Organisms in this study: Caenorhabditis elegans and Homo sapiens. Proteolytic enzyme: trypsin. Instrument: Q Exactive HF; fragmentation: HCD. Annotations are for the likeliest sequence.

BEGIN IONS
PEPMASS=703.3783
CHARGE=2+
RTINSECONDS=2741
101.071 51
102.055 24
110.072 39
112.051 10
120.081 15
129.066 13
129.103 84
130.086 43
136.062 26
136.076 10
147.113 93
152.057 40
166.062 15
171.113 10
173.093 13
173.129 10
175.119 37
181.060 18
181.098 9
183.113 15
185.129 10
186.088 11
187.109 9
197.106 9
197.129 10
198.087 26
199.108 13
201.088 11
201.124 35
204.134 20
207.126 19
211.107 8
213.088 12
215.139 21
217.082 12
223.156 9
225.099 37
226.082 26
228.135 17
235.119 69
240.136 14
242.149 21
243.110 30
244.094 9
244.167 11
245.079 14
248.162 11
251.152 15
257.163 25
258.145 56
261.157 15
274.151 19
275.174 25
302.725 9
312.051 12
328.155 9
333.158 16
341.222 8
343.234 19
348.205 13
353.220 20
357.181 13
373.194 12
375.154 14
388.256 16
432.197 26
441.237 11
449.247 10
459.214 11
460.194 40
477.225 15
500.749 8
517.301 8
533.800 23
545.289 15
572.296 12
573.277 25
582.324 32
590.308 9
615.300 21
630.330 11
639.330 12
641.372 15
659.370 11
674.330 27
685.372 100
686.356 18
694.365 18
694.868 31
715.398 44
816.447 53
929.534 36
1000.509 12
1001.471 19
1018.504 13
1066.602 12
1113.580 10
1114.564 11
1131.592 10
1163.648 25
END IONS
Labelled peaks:
a1+: 101.071
immonium E: 102.055
immonium H: 110.072
y1-H2O+: 129.103
y1-NH3+: 130.086
y1+: 147.113
internal TP-CO: 171.113
internal TP-H2O: 181.098
internal IT-H2O: 197.129
internal TP: 199.108
internal PH-CO: 207.126
internal IT: 215.139
internal HI-CO: 223.156
b2-H2O+: 225.099
b2-NH3+: 226.082
internal PH: 235.119
internal LQ: 242.149
b2+: 243.110
internal HI: 251.152
y2-H2O+: 257.163
y2-NH3+: 258.145
y2+: 275.174
internal PTE: 328.155
internal PHI: 348.205
y3+: 388.256
internal PTEL: 441.237
b4-H2O+: 459.214
b4-NH3+: 460.194
b4+: 477.225
b9-H2O++: 500.749
y4+: 517.301
y9++: 533.800
b5-H2O+: 572.296
b5-NH3+: 573.277
y10++: 582.324
b5+: 590.308
b11++: 630.330
b6-NH3+: 674.330
precursor-H2O++: 694.365
precursor-NH3++: 694.868
y6+: 715.398
y7+: 816.447
y8+: 929.534
b9-H2O+: 1000.509
b9-NH3+: 1001.471
b9+: 1018.504
y9+: 1066.602
b10-H2O+: 1113.580
b10-NH3+: 1114.564
b10+: 1131.592
y10+: 1163.648
Match: QNPHITPTELQK
Conf.: very high
Other contenders: none in contention
Mods: none
Elemental formula: C61H100N18O20
Monoisotopic mass: 1404.7361 Da
Precursor mass error: +4.2 ppm
Share of listed intensity explained: 60%